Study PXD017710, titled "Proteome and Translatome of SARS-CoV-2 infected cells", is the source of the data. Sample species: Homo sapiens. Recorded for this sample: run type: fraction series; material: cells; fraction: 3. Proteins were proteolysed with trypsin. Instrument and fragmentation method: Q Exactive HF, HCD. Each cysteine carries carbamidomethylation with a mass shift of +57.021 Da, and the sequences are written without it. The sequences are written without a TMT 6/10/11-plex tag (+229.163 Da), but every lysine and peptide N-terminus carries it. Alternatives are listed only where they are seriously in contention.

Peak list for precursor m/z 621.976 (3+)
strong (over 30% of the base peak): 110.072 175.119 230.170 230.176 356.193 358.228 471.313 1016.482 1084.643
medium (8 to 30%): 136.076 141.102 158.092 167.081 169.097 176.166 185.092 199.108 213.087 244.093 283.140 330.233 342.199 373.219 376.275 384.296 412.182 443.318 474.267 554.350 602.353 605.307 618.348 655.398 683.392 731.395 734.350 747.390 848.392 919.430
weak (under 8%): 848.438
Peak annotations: 141.102 (int(PA-CO)) | 158.092 (y1-NH3) | 169.097 (int(PA)) | 175.119 (y1) | 199.108 (int(TP)) | 230.170 (tag ion) | 244.093 (int(NE)) | 283.140 (int(PAN)) | 330.233 (a1) | 356.193 (y3-NH3) | 358.228 (b1) | 373.219 (y3) | 412.182 (int(PANE)) | 443.318 (a2) | 471.313 (b2) | 474.267 (y4) | 554.350 (b3-CH4SO) | 605.307 (y5) | 618.348 (b3) | 683.392 (b4-CH4SO) | 734.350 (y6) | 747.390 (b4) | 848.392 (y7) | 848.438 (b5) | 919.430 (y8) | 1016.482 (y9)
Interpretation: QLM[Oxidation]ETPANEMTPTR
ID confidence: 0.99
Calculated mass: 1862.9069 Da | Matched intensity: 71% | Bond coverage: 12 of 13 | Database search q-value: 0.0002 | Source protein: Cytosol aminopeptidase (LAP3, P28838) | Position in protein: 201-214 | Order not shown by the fragments: P12-T13